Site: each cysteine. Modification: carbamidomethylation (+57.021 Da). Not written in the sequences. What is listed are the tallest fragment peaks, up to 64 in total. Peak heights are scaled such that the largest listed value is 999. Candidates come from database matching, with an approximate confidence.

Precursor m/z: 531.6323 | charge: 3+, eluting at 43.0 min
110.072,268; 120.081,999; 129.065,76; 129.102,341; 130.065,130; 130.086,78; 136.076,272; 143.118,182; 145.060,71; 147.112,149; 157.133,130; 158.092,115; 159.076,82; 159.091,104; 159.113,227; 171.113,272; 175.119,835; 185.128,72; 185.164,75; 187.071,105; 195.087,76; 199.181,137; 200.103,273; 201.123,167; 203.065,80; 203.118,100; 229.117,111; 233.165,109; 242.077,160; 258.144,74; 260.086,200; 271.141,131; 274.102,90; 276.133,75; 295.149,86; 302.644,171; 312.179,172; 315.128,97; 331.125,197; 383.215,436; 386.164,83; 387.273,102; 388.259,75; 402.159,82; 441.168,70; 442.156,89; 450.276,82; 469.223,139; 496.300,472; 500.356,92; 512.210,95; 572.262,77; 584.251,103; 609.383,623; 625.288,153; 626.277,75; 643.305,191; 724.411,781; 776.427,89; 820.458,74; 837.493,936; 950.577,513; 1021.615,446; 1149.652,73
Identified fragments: [(175.12, "y1 +R"), (312.18, "y2 +H"), (383.22, "y3 +A"), (496.30, "y4 +L"), (609.38, "y5 +I"), (724.41, "y6 +D"), (837.49, "y7 +I"), (950.58, "y8 +I"), (1021.62, "y9 +A"), (171.11, "b2 +IG"), (258.14, "b3 +S"), (572.26, "b6 +DAQ"), (643.31, "b7 +A"), (158.09, "y1-NH3"), (295.15, "y2-NH3"), (625.29, "b7-H2O"), (626.28, "b7-NH3"), (143.12, "a2"), (145.06, "int. GS"), (157.13, "int. AI-CO"), (159.08, "int. DA-CO"), (185.13, "int. AI"), (187.07, "int. DA"), (200.10, "int. AQ"), (201.12, "int. ID-CO"), (203.07, "int. SD"), (229.12, "int. ID"), (242.08, "int. GSD-H2O"), (260.09, "int. GSD"), (271.14, "int. AQA"), (274.10, "int. SDA"), (315.13, "int. DAQ"), (331.13, "int. GSDA"), (386.16, "int. DAQA"), (402.16, "int. SDAQ"), (110.07, "imm. H")]
Leading candidate: IGSDAQAIIDILAHR - 99%
Chemical formula: C69H117N21O22; Monoisotopic mass: 1591.8682 Da; Mass error: +4.3 ppm; Bond coverage: 11 of 14; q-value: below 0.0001; Protein's organism: Echinococcus multilocularis; Observed mass: 1591.875 Da; Order taken from the database: I1-G2, D4-Q6

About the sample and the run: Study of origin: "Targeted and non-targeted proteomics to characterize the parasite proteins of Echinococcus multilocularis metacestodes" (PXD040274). The sample comes from Echinococcus multilocularis. Sample details: material: metacestode vesicle tissue; method: nanoLC C18, Q Exactive, data-dependent label-free. The sample was digested using trypsin. Fragmentation | HCD.